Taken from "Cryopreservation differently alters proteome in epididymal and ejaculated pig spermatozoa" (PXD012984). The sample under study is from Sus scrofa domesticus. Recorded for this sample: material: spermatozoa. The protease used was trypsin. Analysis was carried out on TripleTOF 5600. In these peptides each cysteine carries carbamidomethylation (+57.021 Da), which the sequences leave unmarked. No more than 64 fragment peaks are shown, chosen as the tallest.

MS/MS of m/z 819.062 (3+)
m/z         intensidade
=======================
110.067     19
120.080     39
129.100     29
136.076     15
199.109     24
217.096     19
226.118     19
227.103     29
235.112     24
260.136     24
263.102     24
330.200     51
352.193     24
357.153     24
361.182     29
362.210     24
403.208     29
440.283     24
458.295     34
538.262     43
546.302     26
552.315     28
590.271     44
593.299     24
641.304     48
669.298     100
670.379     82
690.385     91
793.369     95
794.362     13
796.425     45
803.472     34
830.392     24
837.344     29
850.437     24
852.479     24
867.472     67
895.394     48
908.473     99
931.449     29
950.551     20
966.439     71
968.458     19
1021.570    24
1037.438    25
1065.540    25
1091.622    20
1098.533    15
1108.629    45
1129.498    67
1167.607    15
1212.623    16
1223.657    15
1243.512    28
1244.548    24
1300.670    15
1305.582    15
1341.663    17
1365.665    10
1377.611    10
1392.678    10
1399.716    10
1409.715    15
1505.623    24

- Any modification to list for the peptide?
  No, none to report.

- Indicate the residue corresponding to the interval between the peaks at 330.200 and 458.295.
  The interval measures 128.095 and matches lysine (K), residue mass 128.095.

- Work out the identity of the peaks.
  120.080 [imm F] | 136.076 [imm Y] | 330.200 [y(3)] | 352.193 [b(3)] | 440.283 [y(4)-H2O] | 458.295 [y(4)] | 538.262 [b(5)] | 641.304 [a(6)] | 669.298 [b(6)] | 690.385 [y(6)] | 803.472 [y(7)] | 895.394 [b(8)] | 950.551 [y(8)] | 966.439 [b(9)] | 1129.498 [b(10)] | 1212.623 [y(10)] | 1505.623 [b(13)]

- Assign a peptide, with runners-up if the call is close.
  TLHEGMPEAYNFDFITMKPTL (confidence 99%)

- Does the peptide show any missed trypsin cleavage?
  The peptide contains none.

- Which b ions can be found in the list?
  b3, b5, b6, b8, b9, b10 and b13.